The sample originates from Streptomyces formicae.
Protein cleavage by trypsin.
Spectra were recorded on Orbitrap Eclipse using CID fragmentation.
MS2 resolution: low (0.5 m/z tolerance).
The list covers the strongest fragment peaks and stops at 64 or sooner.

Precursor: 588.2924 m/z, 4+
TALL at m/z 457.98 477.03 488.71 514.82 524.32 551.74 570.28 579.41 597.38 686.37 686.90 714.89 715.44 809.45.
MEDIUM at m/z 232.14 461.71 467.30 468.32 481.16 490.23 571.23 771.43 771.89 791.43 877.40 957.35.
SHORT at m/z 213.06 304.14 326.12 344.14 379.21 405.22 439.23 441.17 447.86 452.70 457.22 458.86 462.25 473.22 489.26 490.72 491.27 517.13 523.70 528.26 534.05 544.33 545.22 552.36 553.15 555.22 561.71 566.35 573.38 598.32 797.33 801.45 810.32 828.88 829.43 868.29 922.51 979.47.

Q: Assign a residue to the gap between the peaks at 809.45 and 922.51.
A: Observed difference: 113.06. Matching residue: leucine or isoleucine (L/I). Residue mass: 113.08.

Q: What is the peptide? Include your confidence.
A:
  (tmtpro)-YEPDLGPEQDVDDLRER: confident, 99%

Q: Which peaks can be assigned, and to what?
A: 304.14 -> y_2; 457.98 -> y_11+++; 461.71 -> b_5++; 477.03 -> y_12+++; 490.23 -> b_6++; 514.82 -> y_13+++; 597.38 -> b_2; 598.32 -> b_2 13C; 686.37 -> y_11++; 714.89 -> y_12++; 771.43 -> y_13++; 791.43 -> b_4-H2O; 809.45 -> b_4; 810.32 -> b_4 13C; 828.88 -> y_14++; 877.40 -> y_15++; 922.51 -> b_5; 979.47 -> b_6

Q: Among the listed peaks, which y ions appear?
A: y2, y11, y12, y13, y14 and y15.

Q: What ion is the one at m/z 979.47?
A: At m/z 979.47: b_6, corresponding to the first 6 residues (YEPDLG), charge 1+.

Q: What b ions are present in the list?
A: b2, b4, b5 and b6.

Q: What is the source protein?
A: DUF5063 domain-containing protein (KY5_4285, A0A291QCW3), residues 73 to 89.